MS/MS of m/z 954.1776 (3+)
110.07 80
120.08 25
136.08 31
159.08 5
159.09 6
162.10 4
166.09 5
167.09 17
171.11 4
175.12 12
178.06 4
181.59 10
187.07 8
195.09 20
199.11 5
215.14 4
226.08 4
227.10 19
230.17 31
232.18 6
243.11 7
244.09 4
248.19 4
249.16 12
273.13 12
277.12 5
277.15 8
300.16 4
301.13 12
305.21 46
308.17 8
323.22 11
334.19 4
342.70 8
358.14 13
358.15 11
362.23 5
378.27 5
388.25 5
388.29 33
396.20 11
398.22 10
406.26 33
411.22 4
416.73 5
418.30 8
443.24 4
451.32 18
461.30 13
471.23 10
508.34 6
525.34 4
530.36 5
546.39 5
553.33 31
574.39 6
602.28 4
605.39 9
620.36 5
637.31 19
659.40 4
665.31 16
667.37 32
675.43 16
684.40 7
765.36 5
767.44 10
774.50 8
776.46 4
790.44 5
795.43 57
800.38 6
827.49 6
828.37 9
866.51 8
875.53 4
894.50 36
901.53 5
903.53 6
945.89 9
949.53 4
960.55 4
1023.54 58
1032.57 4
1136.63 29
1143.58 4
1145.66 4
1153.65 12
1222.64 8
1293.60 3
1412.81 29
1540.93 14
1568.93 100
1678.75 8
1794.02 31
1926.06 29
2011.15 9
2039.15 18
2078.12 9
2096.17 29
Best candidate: [+304.2071]-TFNQVEIK[+304.2071]PEMIGHYLGEF
Posterior probability: 99%
Other possibilities: nothing close
PTMs: a TMTpro tag on the N-terminus and a TMTpro tag on K8; Chemical formula: C120[13C]14H204N26[15N]4O36S; Calculated mass: 2859.5126 Da; Backbone bonds with an ion: 12 of 18; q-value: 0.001; Protein match: Small ribosomal subunit protein uS19 (Rps15, P62843); Location: 101-119; Termini: one end was not made by the enzyme
Fragment matches:
166.09	y1
765.36	y6
406.26	b1
553.33	b2
667.37	b3
795.43	b4
894.50	b5
1023.54	b6
1136.63	b7
1568.93	b8
1926.06	b11
2039.15	b12
2096.17	b13
277.12	y2-18
776.46	b8-17^2
378.27	a1
525.34	a2
767.44	a4
866.51	a5
1540.93	a8
2011.15	a12
159.08	int GE-28
167.09	int GH-28
171.11	int IG
187.07	int GE
195.09	int GH
199.11	int PE-28
227.10	int PE
243.11	int NQ
249.16	int YL-28
273.13	int HY-28
277.15	int YL
300.16	int LGE
301.13	int HY
308.17	int IGH
358.14	int PEM
358.15	int GHY
471.23	int IGHY
530.36	int K[+304.2071]P
546.39	int IK[+304.2071]
659.40	int K[+304.2071]PE
665.31	int PEMIGH
675.43	int EIK[+304.2071]
774.50	int VEIK[+304.2071]
790.44	int K[+304.2071]PEM
110.07	imm H
120.08	imm F
136.08	imm Y
305.21	tag ion

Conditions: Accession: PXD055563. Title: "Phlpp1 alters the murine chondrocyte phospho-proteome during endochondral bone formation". Material from Mus musculus was analysed. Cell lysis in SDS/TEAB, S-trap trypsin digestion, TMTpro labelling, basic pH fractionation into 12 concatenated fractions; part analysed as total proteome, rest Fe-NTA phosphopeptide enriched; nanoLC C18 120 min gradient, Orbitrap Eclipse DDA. Experimental condition: material: chondrocytes; extract: total protein (unenriched); fraction: 07. The digestion used trypsin.